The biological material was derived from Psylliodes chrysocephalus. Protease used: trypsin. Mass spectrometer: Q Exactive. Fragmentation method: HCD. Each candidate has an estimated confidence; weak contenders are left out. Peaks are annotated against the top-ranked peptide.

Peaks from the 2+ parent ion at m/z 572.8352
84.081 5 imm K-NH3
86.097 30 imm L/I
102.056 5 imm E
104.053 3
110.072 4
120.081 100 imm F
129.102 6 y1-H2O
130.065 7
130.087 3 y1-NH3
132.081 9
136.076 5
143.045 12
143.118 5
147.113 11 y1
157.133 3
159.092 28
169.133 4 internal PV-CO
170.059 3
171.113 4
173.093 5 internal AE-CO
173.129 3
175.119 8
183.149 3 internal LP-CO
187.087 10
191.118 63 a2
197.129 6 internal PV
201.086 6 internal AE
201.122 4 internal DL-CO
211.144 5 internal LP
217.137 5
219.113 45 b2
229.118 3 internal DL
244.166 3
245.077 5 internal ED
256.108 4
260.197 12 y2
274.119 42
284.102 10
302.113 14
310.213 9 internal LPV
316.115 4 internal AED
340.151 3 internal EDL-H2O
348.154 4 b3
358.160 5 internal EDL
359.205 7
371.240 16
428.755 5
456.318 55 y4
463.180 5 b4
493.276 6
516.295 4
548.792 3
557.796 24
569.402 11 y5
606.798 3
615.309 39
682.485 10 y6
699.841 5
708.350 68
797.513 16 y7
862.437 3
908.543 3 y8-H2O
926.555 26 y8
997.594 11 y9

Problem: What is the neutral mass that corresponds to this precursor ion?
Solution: (m/z − 1.00728) × 2 = 1143.656 Da.

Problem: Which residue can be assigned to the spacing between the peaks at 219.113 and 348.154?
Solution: Difference 129.041, in line with glutamate (E) (residue mass 129.043).

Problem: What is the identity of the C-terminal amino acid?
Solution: K, lysine.

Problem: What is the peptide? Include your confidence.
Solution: FAEDLLPVLK
Probability: 99%